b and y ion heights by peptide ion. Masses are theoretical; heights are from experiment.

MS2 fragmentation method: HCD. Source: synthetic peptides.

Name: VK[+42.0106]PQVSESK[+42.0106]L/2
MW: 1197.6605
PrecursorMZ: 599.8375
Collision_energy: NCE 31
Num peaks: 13
132.102 19 y(1)
270.181 100 b(2)
302.207 62 y(2)
389.239 33 y(3)
495.293 33 b(4)
594.361 46 b(5)
605.314 11 y(5)
681.393 15 b(6)
704.383 3 y(6)
810.436 41 b(7)
897.468 21 b(8)
929.494 35 y(8)
1067.573 4 b(9)

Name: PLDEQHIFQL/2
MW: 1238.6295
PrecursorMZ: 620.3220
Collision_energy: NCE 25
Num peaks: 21
132.102 3 y(1)
211.144 17 b(2)
260.160 20 y(2)
326.171 9 b(3)
360.669 5 b(6)++
407.229 15 y(3)
417.211 13 b(7)++
455.214 4 b(4)
490.745 15 b(8)++
520.313 2 y(4)
554.775 100 b(9)++
583.272 5 b(5)
657.372 7 y(5)
720.331 22 b(6)
785.430 3 y(6)
833.415 35 b(7)
914.473 5 y(7)
980.484 39 b(8)
1029.500 29 y(8)
1108.542 5 b(9)
1142.584 10 y(9)

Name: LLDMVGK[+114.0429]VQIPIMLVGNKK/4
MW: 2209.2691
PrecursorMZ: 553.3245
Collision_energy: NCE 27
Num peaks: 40
147.113 6 y(1)
227.175 41 b(2)
273.174 4 y(5)++
275.208 2 y(2)
329.716 5 y(6)++
333.872 2 y(9)+++
342.202 24 b(3)
395.236 9 y(7)++
446.272 27 y(4)
447.276 4 y(12)+++
473.243 6 b(4)
500.305 100 y(9)++
527.988 7 y(13)+++
545.341 31 y(5)
546.996 20 y(14)+++
549.802 6 b(9)++
556.847 27 y(10)++
572.311 12 b(5)
580.018 31 y(15)+++
606.344 6 b(10)++
620.876 24 y(11)++
623.699 18 y(16)+++
629.333 5 b(6)
654.871 7 b(11)++
658.425 32 y(6)
662.041 91 y(17)+++
670.410 44 y(12)++
699.736 34 y(18)+++
711.413 5 b(12)++
789.465 34 y(7)
791.479 15 y(13)++
819.990 74 y(14)++
869.524 32 y(15)++
871.471 10 b(7)
902.549 8 y(8)
999.602 65 y(9)
1098.598 8 b(9)
1112.686 6 y(10)
1211.682 3 b(10)
1339.813 2 y(12)

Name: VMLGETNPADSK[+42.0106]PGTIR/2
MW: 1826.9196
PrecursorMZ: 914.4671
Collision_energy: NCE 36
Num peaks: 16
175.119 11 y(1)
231.116 19 b(2)
389.251 2 y(3)
446.272 1 y(4)
542.293 5 y(10)++
543.325 50 y(5)
713.430 10 y(6)
800.462 54 y(7)
915.489 20 y(8)
986.527 14 y(9)
1083.579 100 y(10)
1197.622 23 y(11)
1298.670 21 y(12)
1427.713 5 y(13)
1484.734 12 y(14)
1597.818 2 y(15)

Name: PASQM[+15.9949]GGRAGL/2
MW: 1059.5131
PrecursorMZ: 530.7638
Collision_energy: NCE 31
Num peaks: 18
132.102 4 y(1)
169.097 73 b(2)
189.123 3 y(2)
256.129 29 b(3)
339.174 4 y(7)++
384.188 15 b(4)
401.187 7 b(8)++
403.203 8 y(8)++
436.706 6 b(9)++
446.719 13 y(9)++
465.217 10 b(10)++
473.283 7 y(5)
482.237 4 y(10)++
530.305 69 y(6)
677.340 60 y(7)
805.398 22 y(8)
892.431 100 y(9)
963.468 66 y(10)

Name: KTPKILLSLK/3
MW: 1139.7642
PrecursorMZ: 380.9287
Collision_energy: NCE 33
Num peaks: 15
147.113 100 y(1)
230.150 8 b(2)
260.197 49 y(2)
284.694 5 b(5)++
327.203 24 b(3)
347.229 81 y(3)
407.792 8 y(7)++
455.298 8 b(4)
456.318 19 y(8)++
460.313 76 y(4)
506.842 11 y(9)++
568.382 5 b(5)
573.397 68 y(5)
686.481 41 y(6)
814.576 16 y(7)

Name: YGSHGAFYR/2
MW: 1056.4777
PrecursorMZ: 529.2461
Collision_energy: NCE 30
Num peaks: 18
175.119 15 y(1)
221.092 13 b(2)
308.124 3 b(3)
338.182 4 y(2)
375.688 80 y(6)++
419.204 33 y(7)++
445.183 7 b(4)
447.714 45 y(8)++
485.251 9 y(3)
502.204 3 b(5)
556.288 14 y(4)
573.242 5 b(6)
613.309 100 y(5)
720.310 6 b(7)
750.368 19 y(6)
837.400 10 y(7)
883.373 3 b(8)
894.422 12 y(8)

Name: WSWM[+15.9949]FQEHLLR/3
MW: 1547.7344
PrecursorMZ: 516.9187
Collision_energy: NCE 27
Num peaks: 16
175.119 11 y(1)
269.677 5 y(4)++
274.119 20 b(2)
288.203 10 y(2)
334.198 2 y(5)++
398.227 5 y(6)++
401.287 12 y(3)
471.761 28 y(7)++
538.346 16 y(4)
545.279 65 y(8)++
638.319 71 y(9)++
667.389 19 y(5)
681.835 100 y(10)++
795.447 13 y(6)
942.516 28 y(7)
1089.551 8 y(8)

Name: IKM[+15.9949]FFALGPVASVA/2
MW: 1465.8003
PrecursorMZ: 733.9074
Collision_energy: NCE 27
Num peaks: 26
189.123 54 y(2)
242.186 19 b(2)
276.155 16 y(3)
347.193 20 y(4)
389.222 9 b(3)
462.754 8 b(8)++
511.281 41 b(9)++
536.290 16 b(4)
543.314 25 y(6)
560.815 46 b(10)++
596.333 36 b(11)++
600.335 55 y(7)
639.849 44 b(12)++
683.359 40 b(5)
689.384 11 b(13)++
713.419 19 y(8)
754.396 54 b(6)
784.456 19 y(9)
867.480 100 b(7)
924.501 53 b(8)
931.525 6 y(10)
1078.593 9 y(11)
1120.622 49 b(10)
1191.659 40 b(11)
1225.629 5 y(12)
1278.692 39 b(12)

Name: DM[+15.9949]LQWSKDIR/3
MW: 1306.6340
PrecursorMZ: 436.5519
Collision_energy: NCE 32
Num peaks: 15
175.119 54 y(1)
263.070 33 b(2)
266.166 8 y(4)++
288.203 100 y(2)
309.682 15 y(5)++
376.154 3 b(3)
402.722 28 y(6)++
403.230 95 y(3)
466.751 22 y(7)++
523.293 31 y(8)++
531.325 36 y(4)
596.811 2 y(9)++
618.357 57 y(5)
804.436 65 y(6)
932.495 5 y(7)

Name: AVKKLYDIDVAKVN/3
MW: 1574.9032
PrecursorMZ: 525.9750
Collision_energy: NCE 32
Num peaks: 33
133.061 42 y(1)
171.113 41 b(2)
232.129 28 y(2)
265.668 11 y(5)++
299.208 30 b(3)
323.182 1 y(6)++
352.229 5 b(6)++
360.224 42 y(3)
379.724 3 y(7)++
409.742 68 b(7)++
427.303 10 b(4)
431.261 100 y(4)
466.284 14 b(8)++
523.798 51 b(9)++
530.330 50 y(5)
540.387 15 b(5)
573.332 9 b(10)++
608.850 4 b(11)++
639.359 7 y(11)++
645.357 69 y(6)
672.898 3 b(12)++
703.406 28 y(12)++
722.432 3 b(13)++
752.940 2 y(13)++
758.441 9 y(7)
818.477 27 b(7)
873.468 5 y(8)
931.561 5 b(8)
1036.531 3 y(9)
1046.588 16 b(9)
1145.656 4 b(10)
1149.615 3 y(10)
1216.694 5 b(11)

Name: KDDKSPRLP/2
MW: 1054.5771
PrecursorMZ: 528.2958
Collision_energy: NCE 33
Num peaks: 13
116.071 76 y(1)
244.129 39 b(2)
359.156 32 b(3)
406.735 11 y(7)++
414.222 13 b(7)++
464.248 32 y(8)++
470.764 16 b(8)++
482.309 58 y(4)
487.251 32 b(4)
569.341 100 y(5)
697.436 63 y(6)
812.462 79 y(7)
927.489 87 y(8)